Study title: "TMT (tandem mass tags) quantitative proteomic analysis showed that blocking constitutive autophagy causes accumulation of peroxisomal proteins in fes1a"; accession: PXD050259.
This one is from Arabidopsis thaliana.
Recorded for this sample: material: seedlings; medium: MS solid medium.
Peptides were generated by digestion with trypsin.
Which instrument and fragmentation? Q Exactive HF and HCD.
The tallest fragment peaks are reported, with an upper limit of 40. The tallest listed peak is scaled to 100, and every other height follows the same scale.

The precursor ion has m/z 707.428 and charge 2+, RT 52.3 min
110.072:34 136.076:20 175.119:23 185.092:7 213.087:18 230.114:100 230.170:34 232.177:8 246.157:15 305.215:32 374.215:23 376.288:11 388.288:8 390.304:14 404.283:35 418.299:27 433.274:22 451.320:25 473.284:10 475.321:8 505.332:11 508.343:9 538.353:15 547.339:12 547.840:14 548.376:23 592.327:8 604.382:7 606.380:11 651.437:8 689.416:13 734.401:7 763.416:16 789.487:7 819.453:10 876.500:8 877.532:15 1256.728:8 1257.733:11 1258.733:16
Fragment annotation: 451.320: y1, 538.353: y2, 651.437: y3, 418.299: b1, 547.339: b2, 763.416: b4, 876.500: b5, 390.304: a1, 606.380: a3, 305.215: intact tag
Top hit: (+304.21)-IESELSK(+304.21)
Match confidence: 0.55
Could also be: (+304.21)-LESELSK(+304.21) 0.20; (+304.21)-LESEISK(+304.21) 0.20
I/L variants: identical fragment masses.